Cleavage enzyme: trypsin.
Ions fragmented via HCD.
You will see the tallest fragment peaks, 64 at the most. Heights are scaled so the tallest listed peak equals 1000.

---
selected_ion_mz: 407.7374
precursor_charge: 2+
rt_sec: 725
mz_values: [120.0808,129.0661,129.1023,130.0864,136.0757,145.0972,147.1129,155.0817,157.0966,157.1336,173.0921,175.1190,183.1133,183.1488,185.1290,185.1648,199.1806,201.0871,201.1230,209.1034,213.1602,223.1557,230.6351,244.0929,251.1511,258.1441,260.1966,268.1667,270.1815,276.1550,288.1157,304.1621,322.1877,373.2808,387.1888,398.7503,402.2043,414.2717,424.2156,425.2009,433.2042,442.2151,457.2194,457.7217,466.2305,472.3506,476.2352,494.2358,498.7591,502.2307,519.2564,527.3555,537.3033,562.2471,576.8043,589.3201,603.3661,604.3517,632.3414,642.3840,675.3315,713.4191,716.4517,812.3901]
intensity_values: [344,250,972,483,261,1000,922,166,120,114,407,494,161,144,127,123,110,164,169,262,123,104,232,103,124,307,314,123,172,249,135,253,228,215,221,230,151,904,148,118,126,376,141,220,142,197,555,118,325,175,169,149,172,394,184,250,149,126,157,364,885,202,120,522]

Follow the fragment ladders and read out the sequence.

With a charge of 2+, the precursor at m/z 407.7374 amounts to 813.460 Da as a neutral molecule.

Reading from the C-terminal end, the y series starts at water plus a proton (19.018):
y1 147.1129: +128.0951 = K
y2 260.1966: +113.0837 = L/I
y4 414.2717: +154.0751 = perhaps G + P (order unknown)
y5 527.3555: +113.0838 = L/I
y6 642.3840: +115.0285 = D
y7 713.4191: +71.0351 = A
Step from the final y ion to the whole peptide (MH+): 101.05 = T

b-ion ladder, read starting at the N-terminus, from a single proton (1.007):
b2 173.0921: +172.0848 = perhaps A + T (order unknown)
b3 288.1157: +115.0236 = D

From these steps alone: TADL{154.0751}LK. Read L as L or I.

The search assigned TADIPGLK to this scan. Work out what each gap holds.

PG accounts for the 154.0751 gap (calc. 154.074).
Calculated mass 813.460 Da; observed 813.460 Da.

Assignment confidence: 99%
Peak annotations:
* 147.1129 = y1
* 260.1966 = y2
* 414.2717 = y4
* 527.3555 = y5
* 642.3840 = y6
* 713.4191 = y7
* 173.0921 = b2
* 288.1157 = b3
* 129.1023 = y1-H2O
* 130.0864 = y1-NH3
* 155.0817 = b2-H2O
* 145.0972 = a2
* 268.1667 = internal IPG
Likely co-fragmented peptide: AGVLAHLEEER, charge 3, m/z 408.55; its peaks: b2 129.0661, y1 175.1190, y2 304.1621, y3 433.2042, y4 562.2471, y5 675.3315, y6 812.3901